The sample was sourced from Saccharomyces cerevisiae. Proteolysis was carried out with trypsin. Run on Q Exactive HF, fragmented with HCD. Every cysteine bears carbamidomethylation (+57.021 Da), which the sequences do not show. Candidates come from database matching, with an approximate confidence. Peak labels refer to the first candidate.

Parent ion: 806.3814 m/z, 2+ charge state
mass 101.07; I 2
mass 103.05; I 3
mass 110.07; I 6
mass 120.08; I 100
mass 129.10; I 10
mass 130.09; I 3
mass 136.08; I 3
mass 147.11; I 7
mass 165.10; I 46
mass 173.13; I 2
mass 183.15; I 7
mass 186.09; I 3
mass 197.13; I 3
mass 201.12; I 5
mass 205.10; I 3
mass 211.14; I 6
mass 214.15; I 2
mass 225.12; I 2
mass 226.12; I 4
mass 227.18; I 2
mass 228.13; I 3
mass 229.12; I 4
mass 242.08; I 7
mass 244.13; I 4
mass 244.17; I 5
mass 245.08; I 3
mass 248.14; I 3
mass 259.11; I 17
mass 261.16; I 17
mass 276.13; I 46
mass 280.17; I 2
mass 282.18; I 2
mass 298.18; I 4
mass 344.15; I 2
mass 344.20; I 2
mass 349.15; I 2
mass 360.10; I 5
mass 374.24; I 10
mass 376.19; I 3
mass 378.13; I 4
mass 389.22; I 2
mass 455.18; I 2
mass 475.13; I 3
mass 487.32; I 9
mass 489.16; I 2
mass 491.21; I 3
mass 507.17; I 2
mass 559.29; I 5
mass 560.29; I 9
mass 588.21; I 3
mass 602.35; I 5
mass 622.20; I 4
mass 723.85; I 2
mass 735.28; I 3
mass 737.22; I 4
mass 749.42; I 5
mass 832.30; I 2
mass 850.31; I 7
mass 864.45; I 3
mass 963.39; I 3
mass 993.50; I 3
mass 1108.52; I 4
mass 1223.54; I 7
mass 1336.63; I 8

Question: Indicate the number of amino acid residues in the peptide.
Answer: 13 residues long.

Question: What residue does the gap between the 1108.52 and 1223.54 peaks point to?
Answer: That is a gap of 115.02, so it matches aspartate (D) (residue mass 115.03).

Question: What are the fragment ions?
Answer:
101.07: imm. Q
120.08: imm. F
129.10: y1-18
130.09: y1-17
147.11: y1
201.12: internal LD-28
227.18: internal LL
228.13: internal LN
229.12: internal LD
244.13: y2-17
245.08: internal DE
248.14: a2
259.11: b2-17
261.16: y2
276.13: b2
344.15: internal LDD
360.10: internal DDE
374.24: y3
376.19: internal FDL
378.13: internal DFD
389.22: b3
475.13: internal DDED
487.32: y4
491.21: internal DFDL
507.17: internal DEDF
602.35: y5
723.85: y12-18^2+
749.42: y6
864.45: y7
993.50: y8
1108.52: y9
1223.54: y10
1336.63: y11

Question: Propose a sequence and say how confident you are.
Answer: FQLDDEDFDLLNK
Confidence in the match: 99%

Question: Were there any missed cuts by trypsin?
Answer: No missed sites.